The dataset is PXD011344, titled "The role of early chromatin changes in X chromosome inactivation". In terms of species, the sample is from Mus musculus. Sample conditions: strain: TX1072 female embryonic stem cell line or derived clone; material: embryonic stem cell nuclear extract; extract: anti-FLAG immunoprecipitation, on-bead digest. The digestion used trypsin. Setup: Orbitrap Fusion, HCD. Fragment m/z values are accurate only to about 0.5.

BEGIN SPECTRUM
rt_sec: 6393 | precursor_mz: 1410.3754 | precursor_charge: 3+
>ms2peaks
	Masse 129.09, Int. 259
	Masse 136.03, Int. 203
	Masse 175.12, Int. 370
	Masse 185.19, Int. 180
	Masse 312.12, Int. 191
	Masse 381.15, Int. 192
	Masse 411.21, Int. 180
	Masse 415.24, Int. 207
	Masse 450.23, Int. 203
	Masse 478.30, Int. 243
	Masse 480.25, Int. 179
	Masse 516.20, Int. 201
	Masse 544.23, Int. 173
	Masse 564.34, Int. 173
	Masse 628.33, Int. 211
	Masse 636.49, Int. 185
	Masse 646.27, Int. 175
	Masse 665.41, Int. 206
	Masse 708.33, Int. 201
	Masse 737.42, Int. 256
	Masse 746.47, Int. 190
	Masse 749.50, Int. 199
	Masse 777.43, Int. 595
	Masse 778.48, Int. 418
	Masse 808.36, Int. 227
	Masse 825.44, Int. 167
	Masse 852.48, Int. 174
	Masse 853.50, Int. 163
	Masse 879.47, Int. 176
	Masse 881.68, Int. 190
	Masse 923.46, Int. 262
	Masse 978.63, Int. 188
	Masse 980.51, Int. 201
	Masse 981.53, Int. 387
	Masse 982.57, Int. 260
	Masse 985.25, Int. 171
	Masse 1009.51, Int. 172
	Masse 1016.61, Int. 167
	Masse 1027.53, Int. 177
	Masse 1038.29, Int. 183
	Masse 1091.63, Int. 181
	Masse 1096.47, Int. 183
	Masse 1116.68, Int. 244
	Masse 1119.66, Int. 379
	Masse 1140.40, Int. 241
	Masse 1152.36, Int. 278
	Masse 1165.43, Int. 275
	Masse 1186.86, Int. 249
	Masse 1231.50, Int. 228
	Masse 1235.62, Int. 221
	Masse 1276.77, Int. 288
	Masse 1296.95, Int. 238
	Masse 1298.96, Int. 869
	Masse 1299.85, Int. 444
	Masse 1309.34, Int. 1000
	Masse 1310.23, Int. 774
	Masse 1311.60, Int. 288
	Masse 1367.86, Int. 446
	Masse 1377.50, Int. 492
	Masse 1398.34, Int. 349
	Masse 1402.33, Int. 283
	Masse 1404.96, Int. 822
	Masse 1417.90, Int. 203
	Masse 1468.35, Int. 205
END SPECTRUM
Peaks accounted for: 175.12 is y1, 312.12 is y2, 411.21 is y3, 708.33 is y6, 852.48 is y8, 981.53 is y9, 1096.47 is y10, 923.46 is y16++, 1016.61 is y17++, 1377.50 is y23++, 1009.51 is y26+++, 1367.86 is y36+++, 478.30 is b4, 777.43 is b6, 978.63 is b9, 1091.63 is b10, 646.27 is b5-H2O, 450.23 is a4, 749.50 is a6, 136.03 is Imm-Y, 982.57 is y9 isotope
Peptide: KYSVWIGGSILASLSTFQQMWISKQ[Deamidated]EYDESGPSIVHR (0.55); KYSVWIGGSILASLSTFQQMWISKQEYDESGPSIVHR picked at isotope +1 (0.15); KYSVWIGGSILASLSTFQ[Deamidated]QMWISKQEYDESGPSIVHR (0.05); another sequence or form (0.25)